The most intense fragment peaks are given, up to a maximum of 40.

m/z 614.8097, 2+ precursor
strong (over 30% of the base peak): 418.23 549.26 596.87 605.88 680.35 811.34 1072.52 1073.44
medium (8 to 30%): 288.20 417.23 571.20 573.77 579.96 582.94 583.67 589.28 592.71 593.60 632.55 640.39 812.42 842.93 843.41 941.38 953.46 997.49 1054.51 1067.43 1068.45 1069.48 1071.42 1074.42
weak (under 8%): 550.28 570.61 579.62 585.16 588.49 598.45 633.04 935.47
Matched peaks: 418.23 y4, 680.35 y6 +FD, 549.26 b2 +[TMTpro]-ED, 811.34 b4 +FD, 953.46 b6 +AA, 1054.51 b7 +T, 935.47 b6-H2O, 605.88 parent-H2O++, 550.28 b2 13C, 812.42 b4 13C
Proposed peptides:
* [TMTpro]-EDFDAATR (0.99)
Modified residues: a TMTpro tag on the N-terminus; Elemental formula: C46[13C]7H82N12[15N]2O19; Precursor mass error: -0.6 ppm; Share of listed intensity explained: 45%; Bonds covered: 4 of 7; Source protein: Exported protease (KY5_1376c, A0A291Q4K4); Order taken from the database: E1-D2, F3-D4

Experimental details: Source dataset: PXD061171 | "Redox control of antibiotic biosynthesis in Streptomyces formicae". The sample was taken from Streptomyces formicae. Experimental condition: material: whole-cell biomass; medium: SFM agar; time: 5 days growth. The sample was digested using trypsin. Fragment spectra were generated by CID and measured on Orbitrap Eclipse. Fragments were measured at unit resolution, so match them within 0.5 m/z.